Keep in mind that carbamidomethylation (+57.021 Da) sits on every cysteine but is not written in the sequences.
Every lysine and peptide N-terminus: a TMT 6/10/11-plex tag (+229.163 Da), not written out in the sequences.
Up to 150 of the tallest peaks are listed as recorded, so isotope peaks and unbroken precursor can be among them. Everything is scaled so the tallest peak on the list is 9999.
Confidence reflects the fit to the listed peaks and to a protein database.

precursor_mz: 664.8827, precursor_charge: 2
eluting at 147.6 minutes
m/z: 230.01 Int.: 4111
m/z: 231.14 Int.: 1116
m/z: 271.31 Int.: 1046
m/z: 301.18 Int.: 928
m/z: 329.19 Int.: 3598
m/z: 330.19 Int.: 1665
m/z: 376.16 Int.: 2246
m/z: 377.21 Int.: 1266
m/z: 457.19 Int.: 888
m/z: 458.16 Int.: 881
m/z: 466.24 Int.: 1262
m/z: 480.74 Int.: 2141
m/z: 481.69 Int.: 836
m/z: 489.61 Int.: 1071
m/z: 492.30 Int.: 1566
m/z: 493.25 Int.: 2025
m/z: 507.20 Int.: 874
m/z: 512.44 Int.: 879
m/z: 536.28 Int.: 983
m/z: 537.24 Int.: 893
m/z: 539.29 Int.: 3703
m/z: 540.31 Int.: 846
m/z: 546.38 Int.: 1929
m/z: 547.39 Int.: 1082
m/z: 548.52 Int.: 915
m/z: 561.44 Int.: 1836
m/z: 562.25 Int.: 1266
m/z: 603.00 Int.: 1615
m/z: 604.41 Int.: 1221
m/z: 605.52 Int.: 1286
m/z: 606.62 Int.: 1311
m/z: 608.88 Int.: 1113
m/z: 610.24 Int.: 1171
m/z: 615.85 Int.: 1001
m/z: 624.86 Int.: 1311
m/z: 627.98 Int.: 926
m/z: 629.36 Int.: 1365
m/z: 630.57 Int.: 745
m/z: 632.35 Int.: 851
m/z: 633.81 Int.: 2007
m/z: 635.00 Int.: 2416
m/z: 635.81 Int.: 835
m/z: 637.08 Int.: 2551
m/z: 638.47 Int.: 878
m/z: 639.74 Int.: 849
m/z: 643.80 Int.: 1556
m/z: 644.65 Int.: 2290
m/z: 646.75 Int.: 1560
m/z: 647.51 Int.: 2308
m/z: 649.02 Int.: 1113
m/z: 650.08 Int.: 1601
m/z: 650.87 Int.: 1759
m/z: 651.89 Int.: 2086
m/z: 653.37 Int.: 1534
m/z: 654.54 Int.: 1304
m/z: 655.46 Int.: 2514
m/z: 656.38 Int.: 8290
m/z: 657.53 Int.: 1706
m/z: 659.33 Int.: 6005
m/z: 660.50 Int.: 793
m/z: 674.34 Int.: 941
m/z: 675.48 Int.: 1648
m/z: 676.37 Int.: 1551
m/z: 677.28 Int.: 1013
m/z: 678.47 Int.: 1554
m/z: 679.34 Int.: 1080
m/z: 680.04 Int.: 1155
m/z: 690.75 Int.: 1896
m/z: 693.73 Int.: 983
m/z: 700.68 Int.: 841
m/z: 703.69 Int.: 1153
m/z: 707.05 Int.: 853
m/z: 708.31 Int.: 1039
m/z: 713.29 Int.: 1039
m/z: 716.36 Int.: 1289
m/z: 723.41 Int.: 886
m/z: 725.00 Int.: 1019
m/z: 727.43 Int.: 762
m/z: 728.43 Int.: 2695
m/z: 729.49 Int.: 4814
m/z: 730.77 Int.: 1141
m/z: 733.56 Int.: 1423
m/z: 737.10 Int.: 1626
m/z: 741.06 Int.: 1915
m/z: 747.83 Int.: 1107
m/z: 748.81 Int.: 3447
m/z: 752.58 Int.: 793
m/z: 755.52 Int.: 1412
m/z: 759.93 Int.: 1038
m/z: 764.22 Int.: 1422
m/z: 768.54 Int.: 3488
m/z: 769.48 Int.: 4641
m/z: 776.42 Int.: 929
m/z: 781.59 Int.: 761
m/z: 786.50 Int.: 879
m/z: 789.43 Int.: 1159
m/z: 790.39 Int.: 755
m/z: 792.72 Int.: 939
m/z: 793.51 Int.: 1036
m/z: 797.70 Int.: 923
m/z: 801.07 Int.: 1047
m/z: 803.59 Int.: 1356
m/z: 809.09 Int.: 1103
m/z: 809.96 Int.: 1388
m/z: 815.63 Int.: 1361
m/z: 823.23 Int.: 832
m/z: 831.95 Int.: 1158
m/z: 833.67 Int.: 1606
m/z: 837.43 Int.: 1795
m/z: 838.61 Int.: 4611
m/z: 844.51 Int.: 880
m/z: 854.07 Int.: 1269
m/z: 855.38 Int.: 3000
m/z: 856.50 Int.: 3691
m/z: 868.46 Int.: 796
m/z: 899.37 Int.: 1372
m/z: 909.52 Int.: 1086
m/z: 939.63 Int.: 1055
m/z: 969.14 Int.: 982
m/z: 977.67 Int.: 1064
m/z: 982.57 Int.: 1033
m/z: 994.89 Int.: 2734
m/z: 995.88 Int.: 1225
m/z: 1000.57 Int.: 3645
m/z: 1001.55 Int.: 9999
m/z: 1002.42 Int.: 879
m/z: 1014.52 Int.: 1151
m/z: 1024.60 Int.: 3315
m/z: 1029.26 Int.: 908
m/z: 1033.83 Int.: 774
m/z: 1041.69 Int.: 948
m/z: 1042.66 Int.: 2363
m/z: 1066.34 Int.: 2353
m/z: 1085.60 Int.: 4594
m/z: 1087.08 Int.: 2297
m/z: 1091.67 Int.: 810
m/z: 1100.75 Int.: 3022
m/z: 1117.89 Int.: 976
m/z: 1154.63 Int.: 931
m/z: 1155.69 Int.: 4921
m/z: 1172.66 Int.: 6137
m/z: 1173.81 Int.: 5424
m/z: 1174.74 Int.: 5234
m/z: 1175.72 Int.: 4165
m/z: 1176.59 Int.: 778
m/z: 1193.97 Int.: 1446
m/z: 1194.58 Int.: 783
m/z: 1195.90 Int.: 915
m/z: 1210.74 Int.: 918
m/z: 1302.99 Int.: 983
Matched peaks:
y4: 561.44
y5: 674.34
y7: 1000.57
b1: 329.19
b2: 492.30
b3: 655.46
b4: 768.54
b5: 855.38
b6: 1041.69
b7: 1154.63
a1: 301.18
y6 or b5-H2O: 837.43
Peptide: VYYLSWLR
Confidence in the match: probable, 90%
Calculated mass: 1327.7491 Da | Share of listed intensity explained: 9% | Precursor neutral mass: 1327.751 Da | Order taken from the database: none

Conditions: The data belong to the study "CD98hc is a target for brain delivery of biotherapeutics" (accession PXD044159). Sampled organism(s): Homo sapiens. The proteins were cleaved with trypsin. Tandem mass spectra were obtained on Orbitrap Fusion by means of CID fragmentation. Fragments were measured at unit resolution, so match them within 0.5 m/z.